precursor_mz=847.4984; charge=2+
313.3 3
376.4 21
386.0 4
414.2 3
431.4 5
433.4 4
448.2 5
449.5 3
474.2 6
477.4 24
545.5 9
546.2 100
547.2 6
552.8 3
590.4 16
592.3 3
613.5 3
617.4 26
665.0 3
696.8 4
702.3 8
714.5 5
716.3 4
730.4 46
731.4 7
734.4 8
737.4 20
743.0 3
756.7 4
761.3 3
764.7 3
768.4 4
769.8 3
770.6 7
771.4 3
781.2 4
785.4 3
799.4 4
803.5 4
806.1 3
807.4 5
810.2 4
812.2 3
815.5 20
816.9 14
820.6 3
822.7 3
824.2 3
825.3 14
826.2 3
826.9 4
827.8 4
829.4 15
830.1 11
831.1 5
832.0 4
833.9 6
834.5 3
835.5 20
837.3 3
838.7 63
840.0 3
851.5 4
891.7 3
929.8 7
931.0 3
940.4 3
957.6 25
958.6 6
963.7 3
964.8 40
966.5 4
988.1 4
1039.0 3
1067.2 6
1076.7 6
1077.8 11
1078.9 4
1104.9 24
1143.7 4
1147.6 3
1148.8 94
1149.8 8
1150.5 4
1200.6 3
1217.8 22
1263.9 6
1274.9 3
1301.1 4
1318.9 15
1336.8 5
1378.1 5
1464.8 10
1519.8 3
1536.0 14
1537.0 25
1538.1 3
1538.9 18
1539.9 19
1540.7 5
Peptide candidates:
  [TMT6plex]-SNDALLNFLTK[TMT6plex] [confident]
Error: +0.4 ppm; Share of listed intensity explained: 60%; Backbone bonds with an ion: 9 of 10; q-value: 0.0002; Source protein: Protein kinase domain-containing protein (PAPYR_3633, A0ABQ8UM37); Organism: Paratrimastix pyriformis
Ion assignments: {"y1": 376.4, "y2": 477.4, "y3": 590.4, "y4": 737.4, "y5": 851.5, "y6": 964.8, "y7": 1077.8, "y8": 1148.8, "y9": 1263.9, "b2": 431.4, "b3": 546.2, "b4": 617.4, "b5": 730.4, "b7": 957.6, "b8": 1104.9, "b9": 1217.8, "b10": 1318.9, "y5-17": 834.5, "b2-17": 414.2, "b9-17": 1200.6, "a6": 815.5, "p-18(2+)": 838.7, "b3 isotope": 547.2, "b5 isotope": 731.4, "b7 isotope": 958.6, "y7 isotope": 1078.9, "y8 isotope": 1149.8}

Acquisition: Species: Paratrimastix pyriformis. Sample conditions: material: cells; tmt channels: differential centrifugation subcellular fractions (LOPIT). Enzymatic digestion was performed using trypsin. Acquisition: CID on Orbitrap Fusion. Low-resolution MS/MS; allow 0.5 m/z on fragment masses.